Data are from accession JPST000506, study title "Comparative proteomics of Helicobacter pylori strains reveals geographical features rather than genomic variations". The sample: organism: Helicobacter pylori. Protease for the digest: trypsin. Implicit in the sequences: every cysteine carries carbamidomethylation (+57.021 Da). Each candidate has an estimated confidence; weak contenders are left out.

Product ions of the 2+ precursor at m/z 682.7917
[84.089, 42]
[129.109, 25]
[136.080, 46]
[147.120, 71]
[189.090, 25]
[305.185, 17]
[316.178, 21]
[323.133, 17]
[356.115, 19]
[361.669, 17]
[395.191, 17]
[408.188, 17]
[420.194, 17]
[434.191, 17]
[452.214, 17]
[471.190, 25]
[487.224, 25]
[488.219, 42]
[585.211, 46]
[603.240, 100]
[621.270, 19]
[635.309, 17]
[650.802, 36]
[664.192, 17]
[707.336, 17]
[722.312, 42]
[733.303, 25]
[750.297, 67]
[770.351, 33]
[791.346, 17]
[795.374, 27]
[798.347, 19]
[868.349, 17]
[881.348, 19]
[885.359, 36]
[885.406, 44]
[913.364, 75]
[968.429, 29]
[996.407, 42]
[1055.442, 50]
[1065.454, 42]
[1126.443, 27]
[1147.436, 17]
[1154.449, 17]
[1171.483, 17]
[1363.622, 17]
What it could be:
- DTDRDFYM(+15.99)SAK | 0.99
Mods: oxidation on M8 | Calculated mass: 1363.5714 Da | Matched intensity: 33% | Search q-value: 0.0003
Interpreted peaks:
[84.089, 42] "?"
[129.109, 25] "?"
[136.080, 46] "?"
[147.120, 71] "?"
[189.090, 25] "a2"
[305.185, 17] "y3"
[316.178, 21] "?"
[323.133, 17] "?"
[356.115, 19] "?"
[361.669, 17] "?"
[395.191, 17] "?"
[408.188, 17] "?"
[420.194, 17] "?"
[434.191, 17] "?"
[452.214, 17] "y4"
[471.190, 25] "b4-17"
[487.224, 25] "?"
[488.219, 42] "b4"
[585.211, 46] "?"
[603.240, 100] "b5"
[621.270, 19] "?"
[635.309, 17] "?"
[650.802, 36] "?"
[664.192, 17] "?"
[707.336, 17] "?"
[722.312, 42] "a6"
[733.303, 25] "?"
[750.297, 67] "b6"
[770.351, 33] "?"
[791.346, 17] "?"
[795.374, 27] "?"
[798.347, 19] "?"
[868.349, 17] "?"
[881.348, 19] "?"
[885.359, 36] "?"
[885.406, 44] "?"
[913.364, 75] "b7"
[968.429, 29] "?"
[996.407, 42] "b8-64"
[1055.442, 50] "?"
[1065.454, 42] "?"
[1126.443, 27] "?"
[1147.436, 17] "b9"
[1154.449, 17] "?"
[1171.483, 17] "?"
[1363.622, 17] "?"